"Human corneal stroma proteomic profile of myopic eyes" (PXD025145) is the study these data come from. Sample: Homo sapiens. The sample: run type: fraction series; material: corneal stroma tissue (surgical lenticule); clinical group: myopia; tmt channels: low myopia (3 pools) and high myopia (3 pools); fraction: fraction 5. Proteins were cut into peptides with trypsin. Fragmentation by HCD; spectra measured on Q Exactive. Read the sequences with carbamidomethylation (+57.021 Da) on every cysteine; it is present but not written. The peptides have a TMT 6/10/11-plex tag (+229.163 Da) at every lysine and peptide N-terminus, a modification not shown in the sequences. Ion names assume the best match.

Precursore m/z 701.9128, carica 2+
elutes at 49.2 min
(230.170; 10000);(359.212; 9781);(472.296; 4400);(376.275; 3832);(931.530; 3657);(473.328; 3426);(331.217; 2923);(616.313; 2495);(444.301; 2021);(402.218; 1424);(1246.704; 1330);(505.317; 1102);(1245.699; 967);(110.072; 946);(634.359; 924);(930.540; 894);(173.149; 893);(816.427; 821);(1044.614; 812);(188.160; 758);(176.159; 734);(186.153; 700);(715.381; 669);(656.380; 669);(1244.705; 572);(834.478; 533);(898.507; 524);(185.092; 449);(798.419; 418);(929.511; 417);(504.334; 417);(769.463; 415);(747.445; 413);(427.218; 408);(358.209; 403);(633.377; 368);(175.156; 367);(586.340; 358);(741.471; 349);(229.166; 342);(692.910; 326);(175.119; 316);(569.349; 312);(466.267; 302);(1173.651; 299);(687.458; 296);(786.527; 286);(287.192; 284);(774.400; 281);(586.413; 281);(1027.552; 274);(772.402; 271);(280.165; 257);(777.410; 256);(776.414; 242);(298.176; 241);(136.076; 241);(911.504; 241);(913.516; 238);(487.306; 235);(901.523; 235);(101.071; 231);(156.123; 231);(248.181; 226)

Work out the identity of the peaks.
376.275: y1 | 505.317: y2 | 634.359: y3 | 747.445: y4 | 834.478: y5 | 931.530: y6 | 466.267: y6^2 | 1044.614: y7 | 359.212: b1 | 472.296: b2 | 569.349: b3 | 656.380: b4 | 769.463: b5 | 898.507: b6 | 1027.552: b7 | 487.306: y2-18 | 913.516: y6-18 | 331.217: a1 | 444.301: a2 | 741.471: a5 | 692.910: prec-18^2 | 185.092: internal PS | 280.165: internal LPS-18 | 298.176: internal LPS | 427.218: internal PSLE | 230.170: intact tag

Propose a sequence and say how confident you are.
1. ELPSLEQ[Deamidated]K: 99%

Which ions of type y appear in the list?
y1, y2, y3, y4, y5, y6 and y7.

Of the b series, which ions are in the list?
b1, b2, b3, b4, b5, b6 and b7.